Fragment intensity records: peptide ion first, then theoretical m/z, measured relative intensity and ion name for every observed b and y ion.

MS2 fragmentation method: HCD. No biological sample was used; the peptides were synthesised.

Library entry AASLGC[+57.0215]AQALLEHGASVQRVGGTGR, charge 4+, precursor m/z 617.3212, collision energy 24
143.0815	9	b_2
230.1135	13	b_3
343.1976	3	b_4
382.2109	1	y_12^3
400.2191	2	b_5
427.8972	1	y_13^3
470.9114	1	y_14^3
508.6061	3	y_15^3
508.7834	1	y_10^2
544.3020	1	y_11^2
546.2994	3	y_6
546.3008	3	y_16^3
569.9798	3	y_17^3
572.8127	3	y_12^2
612.6660	6	y_18^3
636.3450	16	y_19^3
641.3422	3	y_13^2
689.6886	23	y_20^3
705.8635	3	y_14^2
708.6957	100	y_21^3
746.3904	16	y_22^3
762.4055	5	y_15^2
775.4011	25	y_23^3
799.0801	1	y_24^3
818.9475	3	y_16^2
854.4661	4	y_17^2
918.4954	2	y_18^2
954.0139	2	y_19^2
1062.5400	1	y_21^2

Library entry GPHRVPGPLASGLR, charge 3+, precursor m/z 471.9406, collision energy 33
155.0815	17	b_2
175.1190	21	y_1
224.6244	13	b_4^2
274.1586	21	b_5^2
288.2030	2	y_2
292.1404	4	b_3
308.6925	10	y_6^2
322.6850	17	b_6^2
345.2245	12	y_3
351.1957	30	b_7^2
357.2189	25	y_7^2
385.7296	14	y_8^2
399.7221	36	b_8^2
432.2565	52	y_4
434.2560	10	y_9^2
448.2415	21	b_4
456.2641	17	b_9^2
483.7902	2	y_10^2
491.7827	10	b_10^2
503.2936	100	y_5
535.2987	2	b_11^2
547.3099	33	b_5
561.8408	37	y_11^2
616.3777	46	y_6
630.3702	84	y_12^2
644.3627	3	b_6
701.3842	51	b_7
713.4304	19	y_7
770.4519	26	y_8
867.5047	14	y_9
966.5731	3	y_10

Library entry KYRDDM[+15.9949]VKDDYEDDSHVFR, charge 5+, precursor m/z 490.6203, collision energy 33
175.1190	43	y_1
211.1315	1	y_3^2
224.6370	1	b_3^2
279.6610	58	y_4^2
282.1505	5	b_4^2
292.1656	1	b_2
322.1874	73	y_2
323.1770	96	y_5^2
339.6639	7	b_5^2
380.6905	22	y_6^2
389.8404	3	y_9^3
389.8536	3	b_9^3
413.1816	3	b_6^2
421.2558	100	y_3
428.1959	5	b_10^3
438.2039	40	y_7^2
448.2667	1	b_3
462.7158	5	b_7^2
502.7253	26	y_8^2
509.2233	5	y_12^3
526.7633	2	b_8^2
558.3147	17	y_4
563.2936	2	b_4
563.9069	2	b_13^3
584.2569	14	y_9^2
591.2579	3	y_14^3
641.7704	9	y_10^2
641.7902	9	b_10^2
678.3206	4	b_5
699.2839	7	y_11^2
723.3219	3	b_11^2
760.3737	7	y_6
763.3313	4	y_12^2
875.4006	9	y_7
902.8702	1	b_14^2
924.4244	3	b_7
1004.4432	5	y_8

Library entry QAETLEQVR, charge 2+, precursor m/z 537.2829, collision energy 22
175.1190	21	y_1
200.1030	26	b_2
274.1874	16	y_2
322.6899	3	y_5^2
329.1456	12	b_3
373.2138	15	y_6^2
402.2459	35	y_3
430.1932	4	b_4
437.7351	7	y_7^2
473.2536	1	y_8^2
531.2885	100	y_4
543.2773	3	b_5
644.3726	40	y_5
672.3199	1	b_6
745.4203	30	y_6
800.3785	1	b_7
874.4629	27	y_7
899.4469	1	b_8
945.5000	6	y_8

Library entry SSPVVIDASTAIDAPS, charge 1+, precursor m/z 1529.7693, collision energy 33
371.1925	91	b_4
470.2609	100	b_5
583.3450	32	b_6
769.4091	38	b_8

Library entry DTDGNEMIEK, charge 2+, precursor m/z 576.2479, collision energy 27
147.1128	12	y_1
217.0819	31	b_2
276.1554	19	y_2
332.1089	4	b_3
389.1303	2	b_4
389.2395	11	y_3
468.2106	3	y_8^2
503.1732	1	b_5
518.7344	4	y_9^2
520.2800	12	y_4
632.2158	3	b_6
649.3225	14	y_5
763.3655	11	y_6
820.3869	47	y_7
876.3404	2	b_8
935.4139	100	y_8
1005.3830	1	b_9

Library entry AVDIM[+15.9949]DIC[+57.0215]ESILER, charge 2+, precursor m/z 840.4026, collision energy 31
171.1128	15	b_2
175.1190	15	y_1
286.1397	71	b_3
304.1616	12	y_2
399.2238	10	b_4
417.2456	21	y_3
530.3297	8	y_4
546.2592	6	b_5
617.3617	23	y_5
641.2943	6	y_10^2
661.2861	6	b_6
697.8364	4	y_11^2
746.4043	21	y_6
774.3702	2	b_7
906.4349	100	y_7
1019.5190	34	y_8
1134.5459	61	y_9
1281.5813	36	y_10
1394.6654	3	y_11
1509.6924	6	y_12

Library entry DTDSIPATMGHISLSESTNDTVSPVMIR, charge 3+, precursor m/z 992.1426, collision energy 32
175.1190	31	y_1
217.0819	99	b_2
288.2030	6	y_2
332.1089	46	b_3
419.1409	91	b_4
419.2435	13	y_3
518.3119	5	y_4
532.2249	7	b_5
615.3647	67	y_5
702.3967	100	y_6
801.4651	44	y_7
902.5128	70	y_8
993.5016	11	y_18^2
1017.5397	27	y_9
1131.5826	30	y_10
1138.0565	8	y_21^2
1222.1014	93	y_23^2
1232.6304	17	y_11
1319.6624	23	y_12
1448.7050	14	y_13
1535.7369	27	y_14
1648.8210	11	y_15
1735.8531	45	y_16
1848.9371	11	y_17

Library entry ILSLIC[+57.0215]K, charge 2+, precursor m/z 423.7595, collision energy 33
147.1128	9	y_1
227.1754	22	b_2
314.2074	4	b_3
420.2275	53	y_3
533.3116	14	y_4
620.3436	100	y_5
733.4277	20	y_6

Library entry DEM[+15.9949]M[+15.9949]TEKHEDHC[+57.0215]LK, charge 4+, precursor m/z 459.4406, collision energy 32
147.1128	60	y_1
245.0768	44	b_2
279.1469	34	y_4^2
313.4765	39	y_7^3
336.6603	33	y_5^2
401.1816	31	y_6^2
420.2275	46	y_3
469.7111	100	y_7^2
481.8834	41	y_11^3
530.8951	83	y_12^3
533.7585	50	y_8^2
557.2864	49	y_4
648.8037	85	y_10^2
672.3134	40	y_5
801.3560	41	y_6